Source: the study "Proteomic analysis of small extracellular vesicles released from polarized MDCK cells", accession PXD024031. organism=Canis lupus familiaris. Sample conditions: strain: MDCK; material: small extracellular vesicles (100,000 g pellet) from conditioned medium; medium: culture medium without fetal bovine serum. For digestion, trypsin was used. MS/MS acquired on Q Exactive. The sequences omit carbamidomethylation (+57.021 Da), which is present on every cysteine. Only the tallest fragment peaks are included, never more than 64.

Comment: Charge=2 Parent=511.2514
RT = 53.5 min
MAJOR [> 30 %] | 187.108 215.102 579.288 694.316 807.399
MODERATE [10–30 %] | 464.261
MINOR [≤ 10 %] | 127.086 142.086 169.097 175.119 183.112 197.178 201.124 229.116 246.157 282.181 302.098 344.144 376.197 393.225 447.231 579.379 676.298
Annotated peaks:
175.119  y1
187.108  a2
201.124  int(ID-CO)
215.102  b2
229.116  int(ID)
246.157  y2
302.098  int(DDA)
344.144  int(IDD)
376.197  y3-NH3
393.225  y3
447.231  y4-NH3
464.261  y4
579.288  y5
676.298  y6-H2O
694.316  y6
807.399  y7
Possible identities:
#1 DVIDDAFAR (confidence 0.99)
PTMs: none
Molecular formula: C44H68N12O16
Error: +0.6 ppm
Bond coverage: 7 of 8